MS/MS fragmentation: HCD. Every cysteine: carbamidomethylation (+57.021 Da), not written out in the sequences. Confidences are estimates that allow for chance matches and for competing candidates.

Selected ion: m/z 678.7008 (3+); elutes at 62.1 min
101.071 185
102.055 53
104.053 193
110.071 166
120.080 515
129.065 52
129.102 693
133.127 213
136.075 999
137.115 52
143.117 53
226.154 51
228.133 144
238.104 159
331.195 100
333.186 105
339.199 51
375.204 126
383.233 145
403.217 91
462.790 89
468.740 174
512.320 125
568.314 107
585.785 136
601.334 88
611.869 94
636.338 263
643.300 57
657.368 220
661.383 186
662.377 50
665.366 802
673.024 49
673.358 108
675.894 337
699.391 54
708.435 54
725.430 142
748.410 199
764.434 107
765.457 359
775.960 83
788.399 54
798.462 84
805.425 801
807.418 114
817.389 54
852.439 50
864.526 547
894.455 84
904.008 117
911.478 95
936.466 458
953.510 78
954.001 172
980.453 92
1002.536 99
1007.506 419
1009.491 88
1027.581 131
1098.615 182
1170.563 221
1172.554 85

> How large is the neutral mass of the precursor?
With 1.00728 as the proton mass, (m/z − 1.00728) × 3 = 2033.081 Da.

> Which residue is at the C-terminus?
K, that is, lysine.

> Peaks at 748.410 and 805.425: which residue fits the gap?
The residue matching the gap of 57.015 is glycine (G), residue mass 57.021.

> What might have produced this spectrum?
{"KPQLLQGVYAMGFNRPSK": "confident, 99%"}

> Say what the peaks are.
331.195,y3
601.334,y5
748.410,y6
805.425,y7
403.217,y7²⁺
936.466,y8
468.740,y8²⁺
1007.506,y9
1170.563,y10
585.785,y10²⁺
953.510,y17²⁺
226.154,b2
708.435,b6
765.457,b7
383.233,b7²⁺
864.526,b8
1027.581,b9
1098.615,b10
852.439,b15²⁺
129.102,y1-H2O
788.399,y7-NH3
673.024,precursor-NH3³⁺
339.199,internal PQL
101.071,Imm-Q
104.053,Imm-M
120.080,Imm-F
136.075,Imm-Y
673.358,precursor-NH3³⁺ isotope

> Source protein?
ATP-dependent RNA helicase DDX19A (DDX19A, Q9NUU7), residues 99 to 116 (shared; other genes: 1).

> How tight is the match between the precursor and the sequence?
m/z calculated: 678.7033. Resulting error: -3.7 ppm.

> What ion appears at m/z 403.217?
Ion: y7²⁺. m/z: 403.217. Corresponds to the last 7 residues (GFNRPSK), charge 2+.